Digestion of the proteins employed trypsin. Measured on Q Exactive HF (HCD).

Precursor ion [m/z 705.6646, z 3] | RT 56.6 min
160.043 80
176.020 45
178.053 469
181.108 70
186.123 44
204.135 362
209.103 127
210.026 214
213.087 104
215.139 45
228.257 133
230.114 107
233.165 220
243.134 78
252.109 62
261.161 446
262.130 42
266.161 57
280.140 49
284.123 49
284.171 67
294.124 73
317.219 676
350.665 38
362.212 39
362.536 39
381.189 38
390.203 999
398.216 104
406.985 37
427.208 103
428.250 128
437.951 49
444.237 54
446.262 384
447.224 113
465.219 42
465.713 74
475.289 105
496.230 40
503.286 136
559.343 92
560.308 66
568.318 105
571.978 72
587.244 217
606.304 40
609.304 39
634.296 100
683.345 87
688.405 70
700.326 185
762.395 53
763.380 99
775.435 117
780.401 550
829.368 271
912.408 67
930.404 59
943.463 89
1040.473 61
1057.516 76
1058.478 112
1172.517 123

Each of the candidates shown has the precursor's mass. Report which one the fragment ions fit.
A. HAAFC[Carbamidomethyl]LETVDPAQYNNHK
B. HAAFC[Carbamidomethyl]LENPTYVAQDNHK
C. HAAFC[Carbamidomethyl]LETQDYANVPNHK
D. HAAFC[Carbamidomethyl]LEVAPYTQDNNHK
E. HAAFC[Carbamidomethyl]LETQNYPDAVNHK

HAAFC[Carbamidomethyl]LETQNYPDAVNHK, option E.

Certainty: secure, 99%
Ion assignments: 181.108 (a2) | 209.103 (b2) | 262.130 (b3-H2O) | 266.161 (y2-H2O) | 280.140 (b3) | 284.123 (PDA internal) | 284.171 (y2) | 294.124 (b5²⁺) | 350.665 (b6²⁺) | 381.189 (y3-NH3) | 398.216 (y3) | 427.208 (b4) | 465.713 (b8²⁺) | 568.318 (y5) | 587.244 (b5) | 634.296 (PDAVNH internal) | 683.345 (y6) | 700.326 (b6) | 762.395 (y7-H2O) | 763.380 (y7-NH3) | 780.401 (y7) | 829.368 (b7) | 912.408 (b8-H2O) | 930.404 (b8) | 943.463 (y8) | 1040.473 (b9-H2O) | 1057.516 (y9) | 1058.478 (b9) | 1172.517 (b10)